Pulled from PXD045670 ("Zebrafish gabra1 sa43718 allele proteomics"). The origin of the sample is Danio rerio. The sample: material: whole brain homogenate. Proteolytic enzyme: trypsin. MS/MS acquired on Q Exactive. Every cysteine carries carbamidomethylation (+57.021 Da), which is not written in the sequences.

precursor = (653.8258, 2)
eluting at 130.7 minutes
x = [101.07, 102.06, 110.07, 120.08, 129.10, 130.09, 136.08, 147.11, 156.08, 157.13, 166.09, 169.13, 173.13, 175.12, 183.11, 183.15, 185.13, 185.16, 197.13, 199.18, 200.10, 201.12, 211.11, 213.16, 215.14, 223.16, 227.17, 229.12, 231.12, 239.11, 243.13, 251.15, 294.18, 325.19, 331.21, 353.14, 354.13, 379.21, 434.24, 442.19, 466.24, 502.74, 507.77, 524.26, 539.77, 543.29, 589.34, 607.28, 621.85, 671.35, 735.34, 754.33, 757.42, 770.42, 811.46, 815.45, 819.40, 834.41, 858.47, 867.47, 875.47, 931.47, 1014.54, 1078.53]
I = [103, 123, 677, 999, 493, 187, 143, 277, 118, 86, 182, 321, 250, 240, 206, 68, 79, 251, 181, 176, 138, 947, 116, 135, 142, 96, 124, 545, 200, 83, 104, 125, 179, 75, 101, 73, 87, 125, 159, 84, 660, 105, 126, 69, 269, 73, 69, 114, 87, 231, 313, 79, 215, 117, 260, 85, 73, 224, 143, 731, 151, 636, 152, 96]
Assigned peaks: 175.12 y1; 331.21 y3; 607.28 y5; 735.34 y6; 834.41 y7; 931.47 y8; 466.24 y8(2+); 1078.53 y9; 539.77 y9(2+); 229.12 b2; 543.29 y5-64; 671.35 y6-64; 770.42 y7-64; 867.47 y8-64; 434.24 y8-64(2+); 1014.54 y9-64; 507.77 y9-64(2+); 211.11 b2-18; 102.06 a1; 201.12 a2; 325.19 int(PVQ); 101.07 immonium Q; 120.08 immonium F
What it could be:
- EVFPVQM(+15.99)EGVR, 0.99
Modified residues: oxidation on M7; Formula: C57H91N15O18S; Calculated monoisotopic mass: 1305.6387 Da; Intensity explained: 52%; Cleavages seen: 7 of 10; Measured neutral mass: 1305.637 Da; Residues the ladder does not order: E1-V2, M7-E8, G9-V10